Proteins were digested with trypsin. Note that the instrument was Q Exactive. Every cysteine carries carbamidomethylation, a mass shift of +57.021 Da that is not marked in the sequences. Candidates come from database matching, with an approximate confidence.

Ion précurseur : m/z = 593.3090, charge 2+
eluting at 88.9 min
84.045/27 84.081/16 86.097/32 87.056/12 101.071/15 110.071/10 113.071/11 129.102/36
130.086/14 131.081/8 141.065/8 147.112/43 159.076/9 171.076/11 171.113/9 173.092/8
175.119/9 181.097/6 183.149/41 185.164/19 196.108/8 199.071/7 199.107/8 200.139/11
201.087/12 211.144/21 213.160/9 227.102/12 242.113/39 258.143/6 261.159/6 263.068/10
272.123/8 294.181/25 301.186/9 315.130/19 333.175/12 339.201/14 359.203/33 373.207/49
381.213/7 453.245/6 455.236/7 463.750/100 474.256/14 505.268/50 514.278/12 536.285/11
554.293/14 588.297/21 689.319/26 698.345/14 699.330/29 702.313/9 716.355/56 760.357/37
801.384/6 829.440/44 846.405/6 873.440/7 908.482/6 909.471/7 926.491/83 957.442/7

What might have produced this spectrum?
ASTPLQNTPEK
Match probability: 99%

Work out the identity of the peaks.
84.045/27[E-H2O immonium] 84.081/16[K-NH3 immonium] 86.097/32[L/I immonium] 87.056/12[N immonium] 101.071/15[Q immonium] 110.071/10[?] 113.071/11[?] 129.102/36[y1-H2O]
130.086/14[y1-NH3] 131.081/8[a2] 141.065/8[b2-H2O] 147.112/43[y1] 159.076/9[b2] 171.076/11[?] 171.113/9[int TP-CO] 173.092/8[?]
175.119/9[?] 181.097/6[int TP-H2O] 183.149/41[int PL-CO] 185.164/19[?] 196.108/8[?] 199.071/7[?] 199.107/8[int TP] 200.139/11[?]
201.087/12[?] 211.144/21[int PL] 213.160/9[?] 227.102/12[int PE] 242.113/39[b3-H2O] 258.143/6[y2-H2O] 261.159/6[?] 263.068/10[?]
272.123/8[?] 294.181/25[?] 301.186/9[?] 315.130/19[?] 333.175/12[?] 339.201/14[int PLQ] 359.203/33[?] 373.207/49[y3]
381.213/7[?] 453.245/6[int PLQN] 455.236/7[y8-NH3++] 463.750/100[y8++] 474.256/14[y4] 505.268/50[y9-H2O++] 514.278/12[y9++] 536.285/11[?]
554.293/14[int PLQNT] 588.297/21[y5] 689.319/26[?] 698.345/14[y6-H2O] 699.330/29[y6-NH3] 702.313/9[?] 716.355/56[y6] 760.357/37[?]
801.384/6[?] 829.440/44[y7] 846.405/6[?] 873.440/7[?] 908.482/6[y8-H2O] 909.471/7[y8-NH3] 926.491/83[y8] 957.442/7[?]

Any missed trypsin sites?
No missed sites.

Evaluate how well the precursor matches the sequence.
Error in ppm: -0.2 (calculated m/z 593.3091).